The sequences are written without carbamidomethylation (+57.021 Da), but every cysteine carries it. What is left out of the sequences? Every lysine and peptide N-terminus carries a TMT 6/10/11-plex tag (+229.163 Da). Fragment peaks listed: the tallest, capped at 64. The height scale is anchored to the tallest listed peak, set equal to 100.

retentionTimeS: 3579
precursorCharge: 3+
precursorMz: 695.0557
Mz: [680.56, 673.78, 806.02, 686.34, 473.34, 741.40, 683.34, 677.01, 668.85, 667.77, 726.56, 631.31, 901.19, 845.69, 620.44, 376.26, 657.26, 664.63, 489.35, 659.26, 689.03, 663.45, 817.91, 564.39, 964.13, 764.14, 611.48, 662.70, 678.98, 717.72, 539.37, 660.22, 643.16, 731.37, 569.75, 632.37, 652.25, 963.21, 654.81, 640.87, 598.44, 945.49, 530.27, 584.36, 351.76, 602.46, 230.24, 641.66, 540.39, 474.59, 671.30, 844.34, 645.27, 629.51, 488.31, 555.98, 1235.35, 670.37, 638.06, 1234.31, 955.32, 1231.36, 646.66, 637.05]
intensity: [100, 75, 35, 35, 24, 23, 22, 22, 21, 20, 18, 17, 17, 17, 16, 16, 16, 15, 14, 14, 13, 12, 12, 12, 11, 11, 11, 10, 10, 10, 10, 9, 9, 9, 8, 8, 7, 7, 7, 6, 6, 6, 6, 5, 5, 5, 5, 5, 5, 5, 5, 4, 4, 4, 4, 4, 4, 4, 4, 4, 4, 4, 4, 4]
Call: KDEGSYTLEEPK
Estimated confidence: 0.99
Could also be: nothing close
Matched intensity: 30%; Cleavages seen: 9 of 11; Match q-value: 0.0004; Protein: Syndecan-3 (SDC3, O75056); Stretches of unproven order: K1-D2, E3-G4
Annotation:
  376.26 y1 +K
  473.34 y2 +P
  602.46 y3 +E
  731.37 y4 +E
  844.34 y5 +L
  945.49 y6 +T
  598.44 y8^2 +SY
  351.76 b2^2 +KD
  488.31 b5^2 +EGS
  569.75 b6^2 +Y
  620.44 b7^2 +T
  677.01 b8^2 +L
  741.40 b9^2 +E
  806.02 b10^2 +E
  584.36 y3-H2O
  611.48 b7-H2O^2
  667.77 b8-H2O^2
  845.69 b11-H2O^2
  689.03 p-H2O^3

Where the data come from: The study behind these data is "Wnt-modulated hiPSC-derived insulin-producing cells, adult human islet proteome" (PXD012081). Sample organism: Homo sapiens. The sample: run type: fraction series; material: hiPSC-derived pancreatic endocrine cells and adult pancreatic islets (mixed in TMT pool); extract: basic pH reversed-phase peptide fraction. Protease used: trypsin. MS2 spectra: CID, acquired on Orbitrap Fusion. Fragment masses are of low resolution, good to about 0.5 m/z.